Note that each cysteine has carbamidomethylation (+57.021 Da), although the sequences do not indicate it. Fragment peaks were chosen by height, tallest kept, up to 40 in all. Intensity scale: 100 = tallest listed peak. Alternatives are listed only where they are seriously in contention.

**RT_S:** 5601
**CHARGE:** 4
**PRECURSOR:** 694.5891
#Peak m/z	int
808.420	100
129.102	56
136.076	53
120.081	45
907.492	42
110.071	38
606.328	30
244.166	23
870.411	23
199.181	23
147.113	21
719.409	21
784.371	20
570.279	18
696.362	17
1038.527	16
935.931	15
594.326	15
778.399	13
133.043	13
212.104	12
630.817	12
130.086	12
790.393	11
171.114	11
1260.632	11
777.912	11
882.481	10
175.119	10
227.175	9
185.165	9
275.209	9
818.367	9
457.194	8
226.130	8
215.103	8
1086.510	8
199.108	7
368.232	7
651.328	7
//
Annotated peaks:
* 147.113 = y1
* 244.166 = y2
* 606.328 = y5
* 719.409 = y6
* 882.481 = y7
* 199.108 = b2
* 457.194 = b4
* 570.279 = b5
* 784.371 = b7
* 129.102 = y1-H2O
* 130.086 = y1-NH3
* 651.328 = b6-H2O
* 171.114 = a2
* 212.104 = PN internal
* 215.103 = VD internal
* 110.071 = immonium H
* 120.081 = immonium F
* 136.076 = immonium Y
Putative peptide: TPEEIVDPNVDEHSVMTYLSQFPK
Estimated probability: 90%
Lower-ranked matches: n/a
Modifications: none
Formula: C123H187N29O42S
Error: +5.9 ppm
Cleavages seen: 9 of 23
Protein match: Filamin-A (FLNA, P21333)
Residues: 243-266
Species: Homo sapiens
Termini: one end was not made by the enzyme
Order not shown by the fragments: T1-P2, V6-D7, P8-T17, S20-F22

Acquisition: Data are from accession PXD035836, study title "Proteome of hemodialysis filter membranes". Biological source: Homo sapiens. Experimental condition: material: hemodialysis membrane eluate; clinical group: end stage renal disease; treatment: hemodialysis; extract: chaotropic buffer elution; time: day 5; method: Orbitrap Exploris 480 with FAIMS. Proteins were cut into peptides with trypsin. Precursor fragmentation: HCD.